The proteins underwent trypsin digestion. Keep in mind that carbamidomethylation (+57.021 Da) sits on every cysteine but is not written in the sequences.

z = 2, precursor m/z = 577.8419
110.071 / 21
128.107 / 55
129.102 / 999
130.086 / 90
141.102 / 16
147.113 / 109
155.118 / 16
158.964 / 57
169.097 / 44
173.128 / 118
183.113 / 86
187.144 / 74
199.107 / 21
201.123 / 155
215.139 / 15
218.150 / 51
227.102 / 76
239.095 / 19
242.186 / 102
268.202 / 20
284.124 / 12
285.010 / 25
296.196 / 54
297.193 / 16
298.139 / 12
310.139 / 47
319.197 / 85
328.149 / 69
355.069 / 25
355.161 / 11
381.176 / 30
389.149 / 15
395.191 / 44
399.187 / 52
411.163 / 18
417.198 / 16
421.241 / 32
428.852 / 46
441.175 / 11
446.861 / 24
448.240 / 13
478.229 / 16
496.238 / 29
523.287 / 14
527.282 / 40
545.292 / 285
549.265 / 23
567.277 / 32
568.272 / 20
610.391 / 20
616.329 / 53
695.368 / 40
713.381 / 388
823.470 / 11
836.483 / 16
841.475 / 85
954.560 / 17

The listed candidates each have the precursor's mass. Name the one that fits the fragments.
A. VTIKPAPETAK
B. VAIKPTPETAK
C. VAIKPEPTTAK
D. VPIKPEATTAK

VTIKPAPETAK, labeled A. Tally of matched b and y ions: 13 for A, 7 for B, 4 for C and 4 for D.

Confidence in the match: almost certain
Assigned peaks:
147.113  y1
218.150  y2
319.197  y3
448.240  y4
545.292  y5
616.329  y6
713.381  y7
841.475  y8
421.241  y8++
954.560  y9
201.123  b2
610.391  b6
836.483  b8
129.102  y1-H2O
130.086  y1-NH3
527.282  y5-H2O
695.368  y7-H2O
823.470  y8-H2O
183.113  b2-H2O
296.196  b3-H2O
173.128  a2
141.102  int. PA-CO
169.097  int. PA
187.144  int. TI-CO
199.107  int. PE-CO
215.139  int. TI
227.102  int. PE
242.186  int. IK
297.193  int. KPA
298.139  int. APE
310.139  int. PET-H2O
328.149  int. PET
395.191  int. PAPE
399.187  int. APET
496.238  int. PAPET
567.277  int. PAPETA